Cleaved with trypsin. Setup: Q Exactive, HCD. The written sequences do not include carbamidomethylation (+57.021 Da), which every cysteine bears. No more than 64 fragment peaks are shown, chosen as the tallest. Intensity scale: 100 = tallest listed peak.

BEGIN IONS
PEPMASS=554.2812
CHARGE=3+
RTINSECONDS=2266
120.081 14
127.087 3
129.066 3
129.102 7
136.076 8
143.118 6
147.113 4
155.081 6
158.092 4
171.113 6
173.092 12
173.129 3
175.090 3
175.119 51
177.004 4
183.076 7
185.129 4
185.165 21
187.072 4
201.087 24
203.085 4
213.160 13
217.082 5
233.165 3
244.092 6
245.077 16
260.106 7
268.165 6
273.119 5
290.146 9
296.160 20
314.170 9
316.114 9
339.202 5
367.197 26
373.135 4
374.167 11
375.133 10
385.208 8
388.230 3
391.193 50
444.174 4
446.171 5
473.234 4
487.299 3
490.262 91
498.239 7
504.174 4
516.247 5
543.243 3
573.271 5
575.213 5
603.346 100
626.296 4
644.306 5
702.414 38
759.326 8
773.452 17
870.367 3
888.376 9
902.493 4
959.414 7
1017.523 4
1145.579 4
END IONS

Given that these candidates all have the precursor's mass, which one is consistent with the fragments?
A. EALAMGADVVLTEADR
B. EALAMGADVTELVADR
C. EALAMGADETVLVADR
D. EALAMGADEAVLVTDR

Option D, EALAMGADEAVLVTDR. b and y ions matched to peaks: 12 for A, 12 for B, 14 for C and 19 for D.

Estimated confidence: 0.99
Assignments: 175.119 y(1), 290.146 y(2), 391.193 y(3), 490.262 y(4), 603.346 y(5), 702.414 y(6), 773.452 y(7), 902.493 y(8), 1017.523 y(9), 1145.579 y(11), 201.087 b(2), 314.170 b(3), 385.208 b(4), 516.247 b(5), 573.271 b(6), 644.306 b(7), 759.326 b(8), 888.376 b(9), 959.414 b(10), 158.092 y(1)-NH3, 273.119 y(2)-NH3, 374.167 y(3)-NH3, 473.234 y(4)-NH3, 183.076 b(2)-H2O, 296.160 b(3)-H2O, 367.197 b(4)-H2O, 498.239 b(5)-H2O, 626.296 b(7)-H2O, 870.367 b(9)-H2O, 173.092 a(2), 129.066 int GA, 143.118 int AV-CO, 171.113 int AV, 175.090 int AM-CO, 185.129 int AL, 185.165 int VL-CO, 187.072 int AD, 203.085 int AM, 213.160 int VL, 217.082 int TD, 244.092 int GAD, 245.077 int DE, 260.106 int AMG, 316.114 int ADE, 373.135 int GADE, 375.133 int MGAD